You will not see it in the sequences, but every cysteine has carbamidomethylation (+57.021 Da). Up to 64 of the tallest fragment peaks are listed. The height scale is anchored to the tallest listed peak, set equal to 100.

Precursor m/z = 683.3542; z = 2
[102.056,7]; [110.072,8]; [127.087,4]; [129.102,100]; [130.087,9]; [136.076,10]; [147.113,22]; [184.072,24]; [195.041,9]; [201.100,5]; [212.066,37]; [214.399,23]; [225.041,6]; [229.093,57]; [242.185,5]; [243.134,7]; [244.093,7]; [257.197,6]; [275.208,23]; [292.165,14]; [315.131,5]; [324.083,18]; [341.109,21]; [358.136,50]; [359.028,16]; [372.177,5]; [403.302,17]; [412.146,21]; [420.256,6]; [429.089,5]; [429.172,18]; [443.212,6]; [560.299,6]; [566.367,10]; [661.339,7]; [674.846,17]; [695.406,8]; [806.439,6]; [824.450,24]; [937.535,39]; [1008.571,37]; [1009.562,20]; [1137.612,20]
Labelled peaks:
129.102: y1-H2O+
229.093: b2+
358.136: b3+
937.535: y7+
1008.571: y8+
212.066: b2-NH3+
824.450: y6+
275.208: y2+
147.113: y1+
412.146: b4-NH3+
341.109: b3-NH3+
1137.612: y9+
429.172: b4+
674.846: p-NH3++
403.302: y3+
292.165: int YK
136.076: immonium Y
566.367: y4+
130.087: y1-NH3+
695.406: y5+
102.056: immonium E
244.093: int NE
243.134: int LE
443.212: int EALE
806.439: y6-H2O+
257.197: y2-H2O+
315.131: int NEA
201.100: a2+
372.177: int LEE
Ranking:
1. NNEALEEYKKK (prob. 0.99)
Mods: none
Source protein: Myosin motor domain-containing protein (DPMN_026642, A0A9D4RDQ0)
Residues: 1279-1289
Organism: Dreissena polymorpha
Stretches of unproven order: none

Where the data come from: Derived from Dreissena polymorpha. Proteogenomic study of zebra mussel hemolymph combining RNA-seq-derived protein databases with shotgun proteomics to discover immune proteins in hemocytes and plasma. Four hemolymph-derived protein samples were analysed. Enzymatic digestion was performed using trypsin. The peptides were measured on Q Exactive.